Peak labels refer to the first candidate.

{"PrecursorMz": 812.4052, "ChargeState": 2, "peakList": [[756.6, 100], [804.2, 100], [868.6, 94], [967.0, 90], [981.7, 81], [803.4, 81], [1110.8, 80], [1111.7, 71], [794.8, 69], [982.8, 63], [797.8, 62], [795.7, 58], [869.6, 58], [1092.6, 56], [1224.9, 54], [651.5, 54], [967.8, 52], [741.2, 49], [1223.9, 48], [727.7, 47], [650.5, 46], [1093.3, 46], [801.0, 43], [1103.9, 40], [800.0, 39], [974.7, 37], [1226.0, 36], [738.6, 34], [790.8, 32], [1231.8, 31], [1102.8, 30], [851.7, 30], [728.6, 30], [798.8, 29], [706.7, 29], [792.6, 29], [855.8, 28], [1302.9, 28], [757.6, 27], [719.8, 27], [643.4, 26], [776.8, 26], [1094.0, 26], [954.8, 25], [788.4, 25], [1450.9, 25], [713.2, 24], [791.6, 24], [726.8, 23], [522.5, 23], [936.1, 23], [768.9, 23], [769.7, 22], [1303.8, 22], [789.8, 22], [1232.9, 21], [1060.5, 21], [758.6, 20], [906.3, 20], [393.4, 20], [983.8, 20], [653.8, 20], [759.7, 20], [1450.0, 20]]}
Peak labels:
y3 +AFR: 393.4
y4 +E: 522.5
y5 +Q: 650.5
y6 +W[+31.9898]: 868.6
y7 +L: 981.7
y8 +E: 1110.8
y9 +L: 1223.9
y11^2+ +TE: 727.7
b6: 643.4
b7 +L: 756.6
b8 +W[+31.9898]: 974.7
b9 +Q: 1102.8
b10 +E: 1231.8
b11 +A: 1302.9
b12 +F: 1450.0
b7-H2O: 738.6
p-H2O^2+: 803.4
b7 isotope: 757.6
y6 isotope: 869.6
y7 isotope: 982.8
y8 isotope: 1111.7
b10 isotope: 1232.9
b11 isotope: 1303.8
Top candidate: VATELELW[+31.9898]QEAFR
Confidence in the match: high
Modified residues: dioxidation on W8
Chemical formula: C73H110N18O24
Theoretical neutral mass: 1622.7940 Da
Mass error: +1.1 ppm
Bonds covered: 10 of 12
Precursor neutral mass: 1622.796 Da
Stretches of unproven order: V1-A2, T3-E4

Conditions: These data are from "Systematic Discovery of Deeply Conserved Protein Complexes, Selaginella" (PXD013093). Taxonomy: Selaginella moellendorffii. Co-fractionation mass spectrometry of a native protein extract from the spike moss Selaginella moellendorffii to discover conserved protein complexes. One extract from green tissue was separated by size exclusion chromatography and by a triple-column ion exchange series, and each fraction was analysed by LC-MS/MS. Protease: trypsin. The instrument was Orbitrap Fusion Lumos. Low-resolution MS/MS; allow 0.5 m/z on fragment masses.